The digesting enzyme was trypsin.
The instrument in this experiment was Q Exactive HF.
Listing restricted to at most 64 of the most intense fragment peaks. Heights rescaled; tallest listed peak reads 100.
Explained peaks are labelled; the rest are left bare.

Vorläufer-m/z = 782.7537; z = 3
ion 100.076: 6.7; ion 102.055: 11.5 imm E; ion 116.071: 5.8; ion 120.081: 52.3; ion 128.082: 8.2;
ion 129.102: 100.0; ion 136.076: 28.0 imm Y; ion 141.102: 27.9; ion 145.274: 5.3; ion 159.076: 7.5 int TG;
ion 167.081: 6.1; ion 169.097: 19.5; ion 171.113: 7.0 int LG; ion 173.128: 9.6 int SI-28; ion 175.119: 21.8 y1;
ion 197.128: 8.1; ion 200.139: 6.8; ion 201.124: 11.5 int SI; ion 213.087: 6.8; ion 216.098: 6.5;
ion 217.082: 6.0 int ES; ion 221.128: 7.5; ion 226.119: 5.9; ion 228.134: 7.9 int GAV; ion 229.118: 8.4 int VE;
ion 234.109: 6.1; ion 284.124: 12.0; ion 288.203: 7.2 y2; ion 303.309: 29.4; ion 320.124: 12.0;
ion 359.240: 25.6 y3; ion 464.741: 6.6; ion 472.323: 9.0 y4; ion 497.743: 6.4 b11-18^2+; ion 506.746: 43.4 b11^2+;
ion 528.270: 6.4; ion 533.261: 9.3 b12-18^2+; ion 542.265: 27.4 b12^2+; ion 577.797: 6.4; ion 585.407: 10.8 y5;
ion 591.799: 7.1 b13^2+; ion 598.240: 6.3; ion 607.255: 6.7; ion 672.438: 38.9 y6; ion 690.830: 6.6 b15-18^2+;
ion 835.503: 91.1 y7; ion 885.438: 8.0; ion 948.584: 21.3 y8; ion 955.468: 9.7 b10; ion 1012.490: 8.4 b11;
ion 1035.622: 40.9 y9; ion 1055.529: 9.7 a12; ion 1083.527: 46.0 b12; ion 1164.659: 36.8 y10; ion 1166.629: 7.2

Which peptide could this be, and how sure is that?
SM(ox)TGHLLGAAGAVESIYSILALR
How sure: 0.98